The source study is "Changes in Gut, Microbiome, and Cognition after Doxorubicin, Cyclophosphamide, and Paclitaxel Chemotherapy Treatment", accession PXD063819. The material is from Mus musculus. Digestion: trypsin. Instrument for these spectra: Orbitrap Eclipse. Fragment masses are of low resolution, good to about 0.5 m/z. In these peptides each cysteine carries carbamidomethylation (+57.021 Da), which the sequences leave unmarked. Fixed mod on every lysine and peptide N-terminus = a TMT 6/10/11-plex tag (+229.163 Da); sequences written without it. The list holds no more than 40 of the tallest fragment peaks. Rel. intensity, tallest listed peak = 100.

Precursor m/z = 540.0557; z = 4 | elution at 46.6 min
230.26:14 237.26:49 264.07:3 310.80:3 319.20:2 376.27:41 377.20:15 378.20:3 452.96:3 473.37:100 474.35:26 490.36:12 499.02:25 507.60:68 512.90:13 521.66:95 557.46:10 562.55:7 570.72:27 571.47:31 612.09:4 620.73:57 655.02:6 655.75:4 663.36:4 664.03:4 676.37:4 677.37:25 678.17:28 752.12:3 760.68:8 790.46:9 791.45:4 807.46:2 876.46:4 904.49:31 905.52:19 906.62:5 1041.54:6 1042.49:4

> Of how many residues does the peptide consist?
14 residues.

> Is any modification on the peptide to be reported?
No.

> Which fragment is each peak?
{"y1": 376.27, "y2": 473.37, "y2++": 237.26, "y3++": 310.80, "b2": 490.36, "b3": 676.37, "b4": 790.46, "b5": 904.49, "b6": 1041.54, "b6++": 521.66, "b7++": 570.72, "b8++": 620.73, "b9++": 677.37, "a5": 876.46, "y2 iso1": 474.35, "b4 iso1": 791.45, "b5 iso1": 905.52, "b6 iso1": 1042.49}

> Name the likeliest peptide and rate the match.
FLWNNHVVNPSFPK, 0.99

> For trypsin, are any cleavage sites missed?
No missed sites.

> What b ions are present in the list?
b2, b3, b4, b5, b6, b7, b8 and b9.